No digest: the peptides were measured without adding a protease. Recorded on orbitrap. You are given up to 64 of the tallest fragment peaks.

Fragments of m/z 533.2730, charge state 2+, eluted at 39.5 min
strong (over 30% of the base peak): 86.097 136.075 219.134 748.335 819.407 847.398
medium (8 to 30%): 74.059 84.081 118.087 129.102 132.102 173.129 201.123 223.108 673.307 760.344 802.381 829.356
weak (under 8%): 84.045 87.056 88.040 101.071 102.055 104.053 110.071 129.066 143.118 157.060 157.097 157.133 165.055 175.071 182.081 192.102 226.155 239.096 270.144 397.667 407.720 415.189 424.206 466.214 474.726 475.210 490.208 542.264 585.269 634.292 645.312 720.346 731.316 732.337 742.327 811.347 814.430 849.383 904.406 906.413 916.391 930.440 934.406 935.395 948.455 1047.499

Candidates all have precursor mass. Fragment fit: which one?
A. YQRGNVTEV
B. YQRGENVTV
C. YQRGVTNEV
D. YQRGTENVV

YQRGENVTV, listed as B. A count of matched b and y ions gives 4 for A, 8 for B, 4 for C and 4 for D.

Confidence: 90%
What each peak is: 74.059 imm T, 84.045 imm E-H2O, 87.056 imm N, 101.071 imm Q, 102.055 imm E, 118.087 y1, 136.075 imm Y, 201.123 y2-H2O, 219.134 y2, 424.206 b7++, 466.214 b8-NH3++, 474.726 b8++, 634.292 b5, 720.346 a6, 731.316 b6-NH3, 748.335 b6, 819.407 a7, 847.398 b7, 930.440 b8-H2O, 948.455 b8